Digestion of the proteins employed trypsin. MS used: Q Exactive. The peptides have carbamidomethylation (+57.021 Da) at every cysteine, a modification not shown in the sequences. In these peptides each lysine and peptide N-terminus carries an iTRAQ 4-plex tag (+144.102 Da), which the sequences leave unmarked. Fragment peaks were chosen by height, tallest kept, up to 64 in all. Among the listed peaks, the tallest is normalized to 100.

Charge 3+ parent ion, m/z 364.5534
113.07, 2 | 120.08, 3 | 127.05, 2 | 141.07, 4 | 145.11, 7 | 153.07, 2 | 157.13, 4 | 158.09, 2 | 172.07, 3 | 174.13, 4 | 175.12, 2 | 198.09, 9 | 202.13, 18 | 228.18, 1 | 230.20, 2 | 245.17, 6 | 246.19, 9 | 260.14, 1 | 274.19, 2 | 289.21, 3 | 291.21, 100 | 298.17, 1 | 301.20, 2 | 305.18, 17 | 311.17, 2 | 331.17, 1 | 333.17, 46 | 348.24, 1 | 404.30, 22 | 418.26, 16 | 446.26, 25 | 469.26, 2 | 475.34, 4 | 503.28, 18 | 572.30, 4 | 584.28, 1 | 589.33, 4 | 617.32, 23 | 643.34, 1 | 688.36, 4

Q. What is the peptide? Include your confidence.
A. GMLGNAIK [99%]

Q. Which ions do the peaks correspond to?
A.
* 145.11 = tag ion
* 172.07 = internal-GN
* 174.13 = a1
* 202.13 = b1
* 274.19 = y1-NH3
* 291.21 = y1
* 305.18 = a2
* 333.17 = b2
* 404.30 = y2
* 418.26 = a3
* 446.26 = b3
* 475.34 = y3
* 503.28 = b4
* 589.33 = a5
* 617.32 = b5
* 688.36 = b6

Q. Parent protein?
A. Phospholipid hydroperoxide glutathione peroxidase GPX4 (Gpx4, O70325), residues 155 to 162; the same sequence is also encoded elsewhere (other genes: 1).

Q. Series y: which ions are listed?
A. y1, y2 and y3.